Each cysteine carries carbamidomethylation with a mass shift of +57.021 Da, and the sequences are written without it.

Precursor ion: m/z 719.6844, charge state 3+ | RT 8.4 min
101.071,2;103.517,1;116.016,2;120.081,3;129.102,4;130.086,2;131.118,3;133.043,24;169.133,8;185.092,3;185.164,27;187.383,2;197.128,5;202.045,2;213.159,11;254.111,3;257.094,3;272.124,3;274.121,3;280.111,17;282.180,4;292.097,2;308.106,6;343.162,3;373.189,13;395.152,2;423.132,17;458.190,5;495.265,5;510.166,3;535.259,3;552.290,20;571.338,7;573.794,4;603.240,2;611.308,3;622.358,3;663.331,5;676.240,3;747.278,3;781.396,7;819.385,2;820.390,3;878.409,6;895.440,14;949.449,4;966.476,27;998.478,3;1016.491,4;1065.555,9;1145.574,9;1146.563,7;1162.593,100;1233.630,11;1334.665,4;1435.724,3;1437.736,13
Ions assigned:
Q immonium 101.071
F immonium 120.081
y1-H2O+ 129.102
y1-NH3+ 130.086
C(cam) immonium 133.043
int PV-CO 169.133
a2+ 185.164
int PV 197.128
b2+ 213.159
int LC 274.121
int CF-CO 280.111
int CF 308.106
b3+ 373.189
int CFD 423.132
y4+ 495.265
int CFDS 510.166
y5-NH3+ 535.259
y5+ 552.290
y6-NH3+ 663.331
y7+ 781.396
y16++ 819.385
y8-NH3+ 878.409
y8+ 895.440
y9-NH3+ 949.449
y9+ 966.476
y10+ 1065.555
y11-NH3+ 1145.574
y11+ 1162.593
y12+ 1233.630
y13+ 1334.665
y14+ 1435.724
ID: VLCFDSTTAPVANTQGPNHK [firm]
Modifications: only the fixed ones
Formula: C92H145N27O31S
Share of listed intensity explained: 80%
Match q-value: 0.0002
Precursor neutral mass: 2156.031 Da
Order taken from the database: V1-L2, D5-S6, T14-Q15, P17-K20

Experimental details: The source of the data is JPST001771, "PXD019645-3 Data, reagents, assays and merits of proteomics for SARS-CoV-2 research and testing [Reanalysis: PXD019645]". The sample: material: cells. The protease here was trypsin. Acquisition was done on Orbitrap Fusion Lumos.